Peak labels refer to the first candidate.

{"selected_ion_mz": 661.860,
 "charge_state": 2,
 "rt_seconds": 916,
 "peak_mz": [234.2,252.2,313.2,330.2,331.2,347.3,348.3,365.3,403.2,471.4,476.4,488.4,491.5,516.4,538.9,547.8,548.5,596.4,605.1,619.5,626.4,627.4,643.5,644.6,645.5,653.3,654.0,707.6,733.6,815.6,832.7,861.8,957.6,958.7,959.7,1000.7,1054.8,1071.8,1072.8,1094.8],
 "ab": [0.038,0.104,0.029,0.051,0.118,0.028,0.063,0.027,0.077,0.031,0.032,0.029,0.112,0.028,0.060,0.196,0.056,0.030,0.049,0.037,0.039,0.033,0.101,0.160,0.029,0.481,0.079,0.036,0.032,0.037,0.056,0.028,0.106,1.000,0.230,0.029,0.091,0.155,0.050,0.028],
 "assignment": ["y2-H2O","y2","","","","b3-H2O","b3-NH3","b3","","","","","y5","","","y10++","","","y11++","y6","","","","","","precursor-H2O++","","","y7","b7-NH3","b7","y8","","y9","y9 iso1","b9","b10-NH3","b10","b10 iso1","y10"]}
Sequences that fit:
1) NNK(+8.01)PQNQPAAPK(+8.01), 0.99
Explained intensity: 72%
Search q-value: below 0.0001
Taxon: Staphylococcus aureus
Order not fixed by the main ion series: P8-A9, P11-K12

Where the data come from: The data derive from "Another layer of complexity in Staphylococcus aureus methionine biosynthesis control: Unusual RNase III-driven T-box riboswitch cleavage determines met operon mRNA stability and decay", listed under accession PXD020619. The analysed material came from Staphylococcus aureus subsp. aureus str. Newman. Proteins were subjected to digestion with trypsin. For these spectra the fragmentation method was CID. Expect fragment mass errors of up to 0.5 m/z.